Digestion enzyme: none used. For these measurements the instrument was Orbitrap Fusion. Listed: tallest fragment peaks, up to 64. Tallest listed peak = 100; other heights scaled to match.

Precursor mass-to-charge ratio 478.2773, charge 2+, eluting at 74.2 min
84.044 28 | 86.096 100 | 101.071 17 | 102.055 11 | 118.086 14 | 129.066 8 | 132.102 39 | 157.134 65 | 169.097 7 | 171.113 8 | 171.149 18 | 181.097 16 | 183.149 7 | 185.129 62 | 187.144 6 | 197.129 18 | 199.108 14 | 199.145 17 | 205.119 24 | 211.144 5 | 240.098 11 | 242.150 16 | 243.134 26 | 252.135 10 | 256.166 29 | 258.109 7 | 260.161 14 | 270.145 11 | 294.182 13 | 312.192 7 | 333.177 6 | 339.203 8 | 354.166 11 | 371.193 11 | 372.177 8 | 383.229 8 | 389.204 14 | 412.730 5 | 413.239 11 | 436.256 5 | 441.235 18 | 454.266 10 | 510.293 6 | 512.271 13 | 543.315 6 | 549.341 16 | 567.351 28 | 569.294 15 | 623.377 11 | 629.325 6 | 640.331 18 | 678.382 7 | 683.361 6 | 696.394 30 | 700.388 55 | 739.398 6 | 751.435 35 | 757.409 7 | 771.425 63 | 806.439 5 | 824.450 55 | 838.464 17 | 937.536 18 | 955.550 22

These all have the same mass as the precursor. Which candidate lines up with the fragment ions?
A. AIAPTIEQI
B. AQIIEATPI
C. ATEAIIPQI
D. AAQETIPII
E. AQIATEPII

Candidate A: AIAPTIEQI. b and y ions matched: 11 for A, 2 for B, 4 for C, 2 for D and 2 for E.

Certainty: 0.99
Fragment assignments: imm E-H2O at 84.044 | imm L/I at 86.096 | imm Q at 101.071 | imm E at 102.055 | y1 at 132.102 | a2 at 157.134 | internal AP at 169.097 | internal PT-CO at 171.113 | internal PT-H2O at 181.097 | b2 at 185.129 | internal PT at 199.108 | internal EQ-H2O at 240.098 | y2-H2O at 242.150 | y2-NH3 at 243.134 | internal APT-H2O at 252.135 | b3 at 256.166 | internal EQ at 258.109 | y2 at 260.161 | internal APT at 270.145 | internal PTI-H2O at 294.182 | internal PTI at 312.192 | y3-H2O at 371.193 | y3-NH3 at 372.177 | internal IAPT at 383.229 | y3 at 389.204 | b5-H2O at 436.256 | internal PTIE at 441.235 | b5 at 454.266 | b6-H2O at 549.341 | b6 at 567.351 | internal PTIEQ at 569.294 | b7-H2O at 678.382 | y6-NH3 at 683.361 | b7 at 696.394 | y6 at 700.388 | y7 at 771.425 | b8-H2O at 806.439 | b8 at 824.450 | precursor at 955.550
Further peaks fit a co-eluting peptide: VVVDPIQSV, 2+, precursor 478.28. Ions: y1 at 118.086 | b2 at 199.145 | y2 at 205.119 | y3 at 333.177 | b4 at 413.239 | b5 at 510.293 | y5 at 543.315 | b6 at 623.377 | b7 at 751.435 | y7 at 757.409 | b8 at 838.464